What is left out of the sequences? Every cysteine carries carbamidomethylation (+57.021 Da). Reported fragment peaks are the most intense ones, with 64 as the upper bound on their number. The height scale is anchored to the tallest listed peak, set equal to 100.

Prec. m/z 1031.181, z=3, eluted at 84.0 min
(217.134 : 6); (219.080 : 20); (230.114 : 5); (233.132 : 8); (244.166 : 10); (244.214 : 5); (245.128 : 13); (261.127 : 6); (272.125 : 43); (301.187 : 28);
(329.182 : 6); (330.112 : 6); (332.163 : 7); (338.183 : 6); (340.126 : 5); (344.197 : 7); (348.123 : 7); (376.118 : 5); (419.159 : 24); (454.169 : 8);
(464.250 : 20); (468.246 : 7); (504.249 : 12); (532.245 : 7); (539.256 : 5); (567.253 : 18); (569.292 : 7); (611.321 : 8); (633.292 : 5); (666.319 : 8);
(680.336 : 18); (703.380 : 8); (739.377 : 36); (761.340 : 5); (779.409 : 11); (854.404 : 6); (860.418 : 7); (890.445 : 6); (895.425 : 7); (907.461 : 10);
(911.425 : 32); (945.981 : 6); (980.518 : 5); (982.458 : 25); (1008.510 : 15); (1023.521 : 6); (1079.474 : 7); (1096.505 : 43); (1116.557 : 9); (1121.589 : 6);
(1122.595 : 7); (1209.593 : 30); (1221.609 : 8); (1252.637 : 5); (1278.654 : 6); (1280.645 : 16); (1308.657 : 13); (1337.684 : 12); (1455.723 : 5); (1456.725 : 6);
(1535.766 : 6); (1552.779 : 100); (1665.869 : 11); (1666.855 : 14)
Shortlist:
1. AEAM[+15.9949]LTQVLNDSHLPFVINAGDGAFYGPK, probability 99%
Monoisotopic mass: 3090.5121 Da; Share of listed intensity explained: 76%; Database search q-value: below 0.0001; Source protein: Probable threonine--tRNA ligase, cytoplasmic (EHI_103730, C4LVL5); Residues: 475-503; Precursor neutral mass: 3090.521 Da
Assignments: 217.134 [int. PF-CO]; 219.080 [int. AM[+15.9949]]; 230.114 [int. TQ]; 233.132 [int. M[+15.9949]L-CO]; 244.166 [y2]; 245.128 [int. PF]; 261.127 [int. M[+15.9949]L]; 272.125 [b3]; 301.187 [y3]; 329.182 [int. TQV]; 330.112 [int. EAM[+15.9949]-H2O]; 332.163 [int. AM[+15.9949]L]; 338.183 [int. SHL]; 340.126 [int. DSH]; 344.197 [int. PFV]; 348.123 [int. EAM[+15.9949]]; 419.159 [b4]; 454.169 [int. NDSH]; 464.250 [y4]; 468.246 [b5-CH4SO]; 504.249 [a5]; 532.245 [b5]; 569.292 [b6-CH4SO]; 611.321 [y5]; 633.292 [b6]; 739.377 [y7]; 854.404 [y8]; 860.418 [b8]; 911.425 [y9]; 982.458 [y10]; 1079.474 [y11-NH3]; 1096.505 [y11]; 1116.557 [y21²⁺]; 1209.593 [y12]; 1221.609 [y23-NH3²⁺]; 1280.645 [y24²⁺]; 1308.657 [y13]; 1455.723 [y14]; 1456.725 [y14 iso1]; 1552.779 [y15]; 1665.869 [y16]

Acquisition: In terms of species, the sample is from Entamoeba histolytica HM-1:IMSS. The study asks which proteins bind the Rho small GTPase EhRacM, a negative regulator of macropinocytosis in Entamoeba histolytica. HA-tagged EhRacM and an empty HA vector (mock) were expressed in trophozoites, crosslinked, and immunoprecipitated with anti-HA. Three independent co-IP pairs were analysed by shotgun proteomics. Recorded for this sample: strain: HM-1:IMSS; material: trophozoites; genotype: HA-EhRacM overexpression; treatment: DSP crosslinking; medium: BIS medium; extract: anti-HA co-immunoprecipitation eluate. Protease: trypsin. The peptides were measured on Orbitrap Fusion Lumos.